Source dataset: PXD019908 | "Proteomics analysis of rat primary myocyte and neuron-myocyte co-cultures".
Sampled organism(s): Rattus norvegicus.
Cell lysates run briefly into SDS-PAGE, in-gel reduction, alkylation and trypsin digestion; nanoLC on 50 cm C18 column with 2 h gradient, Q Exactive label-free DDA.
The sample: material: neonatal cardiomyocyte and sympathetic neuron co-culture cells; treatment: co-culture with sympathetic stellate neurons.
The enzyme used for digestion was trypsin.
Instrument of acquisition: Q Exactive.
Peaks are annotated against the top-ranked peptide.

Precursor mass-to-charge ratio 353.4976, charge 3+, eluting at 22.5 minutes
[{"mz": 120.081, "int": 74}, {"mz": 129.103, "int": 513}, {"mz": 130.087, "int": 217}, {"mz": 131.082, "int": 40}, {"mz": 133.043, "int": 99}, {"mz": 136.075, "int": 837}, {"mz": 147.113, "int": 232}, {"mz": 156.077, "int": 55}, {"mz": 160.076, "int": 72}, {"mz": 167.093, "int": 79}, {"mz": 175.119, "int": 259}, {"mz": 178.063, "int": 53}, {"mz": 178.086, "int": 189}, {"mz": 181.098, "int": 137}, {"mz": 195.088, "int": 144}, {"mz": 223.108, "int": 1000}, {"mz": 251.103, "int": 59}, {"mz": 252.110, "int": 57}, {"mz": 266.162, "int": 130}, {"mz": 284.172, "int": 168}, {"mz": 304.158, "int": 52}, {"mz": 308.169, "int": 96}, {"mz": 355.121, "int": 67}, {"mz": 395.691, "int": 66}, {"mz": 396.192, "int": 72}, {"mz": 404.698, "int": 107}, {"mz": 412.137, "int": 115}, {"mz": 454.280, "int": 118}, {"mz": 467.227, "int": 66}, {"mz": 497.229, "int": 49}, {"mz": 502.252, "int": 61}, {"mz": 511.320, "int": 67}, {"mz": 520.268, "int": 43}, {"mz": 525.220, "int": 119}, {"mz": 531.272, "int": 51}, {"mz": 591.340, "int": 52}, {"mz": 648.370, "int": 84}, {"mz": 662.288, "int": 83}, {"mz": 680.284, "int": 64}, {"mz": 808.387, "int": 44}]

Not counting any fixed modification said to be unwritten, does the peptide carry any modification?
Yes, it carries carbamidomethylation on C3.

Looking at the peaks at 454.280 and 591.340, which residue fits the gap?
Observed difference: 137.060. Matching residue: histidine (H). Residue mass: 137.059.

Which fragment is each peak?
223.108 -> a2 | 136.075 -> imm. Y | 129.103 -> y1-H2O | 147.113 -> y1 | 130.087 -> y1-NH3 | 284.172 -> y2 | 195.088 -> internal-GH | 266.162 -> y2-H2O | 454.280 -> y4 | 404.698 -> y7^2+ | 133.043 -> imm. C(cam) | 648.370 -> y6 | 167.093 -> internal-GH-CO | 396.192 -> y7-NH3^2+ | 355.121 -> internal-C[+57.0215]GH | 251.103 -> b2 | 252.110 -> internal-GHG | 591.340 -> y5 | 808.387 -> y7

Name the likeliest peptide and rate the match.
1. SYC[+57.0215]GHGIHK | very high

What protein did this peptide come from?
Methionine aminopeptidase (Metap1, D3ZE72), residues 322 to 330.

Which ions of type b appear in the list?
b2.

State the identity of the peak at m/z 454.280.
The peak at m/z 454.280 is y4: the last 4 residues (GIHK), charge 1+.

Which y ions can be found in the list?
y1, y2, y4, y5, y6 and y7.